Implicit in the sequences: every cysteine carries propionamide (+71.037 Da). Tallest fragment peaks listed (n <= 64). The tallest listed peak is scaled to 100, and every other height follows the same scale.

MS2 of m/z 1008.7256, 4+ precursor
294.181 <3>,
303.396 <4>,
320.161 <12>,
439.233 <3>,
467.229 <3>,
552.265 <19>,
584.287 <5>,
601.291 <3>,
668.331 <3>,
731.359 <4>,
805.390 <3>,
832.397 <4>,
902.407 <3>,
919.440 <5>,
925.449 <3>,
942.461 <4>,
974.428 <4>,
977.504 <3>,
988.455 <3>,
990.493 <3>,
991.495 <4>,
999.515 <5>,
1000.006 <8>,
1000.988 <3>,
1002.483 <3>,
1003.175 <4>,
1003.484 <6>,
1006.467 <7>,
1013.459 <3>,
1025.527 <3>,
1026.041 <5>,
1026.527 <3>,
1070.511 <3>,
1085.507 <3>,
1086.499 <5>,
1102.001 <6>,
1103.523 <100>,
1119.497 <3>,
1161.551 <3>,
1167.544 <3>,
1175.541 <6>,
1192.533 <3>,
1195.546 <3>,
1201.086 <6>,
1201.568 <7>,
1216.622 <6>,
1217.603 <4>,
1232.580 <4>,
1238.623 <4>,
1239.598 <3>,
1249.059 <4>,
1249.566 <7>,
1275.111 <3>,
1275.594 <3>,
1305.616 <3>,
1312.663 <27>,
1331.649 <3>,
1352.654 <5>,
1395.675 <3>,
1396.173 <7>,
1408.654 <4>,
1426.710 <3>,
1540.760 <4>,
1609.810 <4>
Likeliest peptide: YGVFFDDDYDYLQHLKEPSGPSELIPSSTFSAHNR (0.90)
Mods: none
Backbone bonds with an ion: 11 of 34
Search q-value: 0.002
From protein: Protein LTV1 homolog (LTV1, Q96GA3)
Taxon: Homo sapiens
Measured neutral mass: 4030.873 Da
Residues the ladder does not order: Y1-V3, F5-E17, P18-G20, P21-L24, S31-R35
Annotated peaks: 584.287 y5; 731.359 y6; 832.397 y7; 919.440 y8; 1006.467 y9; 1103.523 y10; 552.265 y10^2+; 1216.622 y11; 942.461 y18^2+; 320.161 b3; 467.229 b4; 1195.546 b20^2+; 1408.654 b24^2+; 902.407 y8-17; 988.455 y9-18; 1085.507 y10-18; 1086.499 y10-17; 1312.663 y12-17; 439.233 a4

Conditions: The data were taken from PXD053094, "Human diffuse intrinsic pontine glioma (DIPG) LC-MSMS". Material from Homo sapiens was analysed. Recorded for this sample: material: anti-Flag immunoprecipitate from whole-cell lysate; extract: Flag affinity pull-down, SDS-PAGE gel bands. Enzyme used for proteolysis: trypsin. Fragmentation by HCD; spectra measured on Q Exactive HF.